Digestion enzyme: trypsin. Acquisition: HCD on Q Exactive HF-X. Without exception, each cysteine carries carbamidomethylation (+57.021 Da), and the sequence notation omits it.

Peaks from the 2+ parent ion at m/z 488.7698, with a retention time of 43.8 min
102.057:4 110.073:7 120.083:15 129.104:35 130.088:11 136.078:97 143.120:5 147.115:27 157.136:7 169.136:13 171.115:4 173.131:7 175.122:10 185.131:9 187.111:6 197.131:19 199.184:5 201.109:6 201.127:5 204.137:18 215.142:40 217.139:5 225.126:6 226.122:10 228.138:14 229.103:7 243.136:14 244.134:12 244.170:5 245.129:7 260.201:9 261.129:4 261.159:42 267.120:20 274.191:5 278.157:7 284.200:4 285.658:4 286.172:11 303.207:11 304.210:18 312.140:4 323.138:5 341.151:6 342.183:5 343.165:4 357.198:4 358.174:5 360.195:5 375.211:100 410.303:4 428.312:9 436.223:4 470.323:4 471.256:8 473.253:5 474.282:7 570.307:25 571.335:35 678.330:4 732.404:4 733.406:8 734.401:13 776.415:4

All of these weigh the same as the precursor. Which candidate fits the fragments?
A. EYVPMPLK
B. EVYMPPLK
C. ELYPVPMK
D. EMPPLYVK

C, that is, ELYPVPMK.

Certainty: 99%
Marked peaks: 102.057 = a1 | 129.104 = y1-H2O | 130.088 = y1-NH3 | 136.078 = imm Y | 147.115 = y1 | 169.136 = internal PV-CO | 197.131 = internal PV | 201.109 = internal PM-CO | 215.142 = a2 | 225.126 = b2-H2O | 229.103 = internal PM | 243.136 = b2 | 261.129 = y2-NH3 | 278.157 = y2 | 286.172 = y5++ | 357.198 = y3-H2O | 360.195 = internal YPV | 375.211 = y3 | 474.282 = y4 | 571.335 = y5 | 734.401 = y6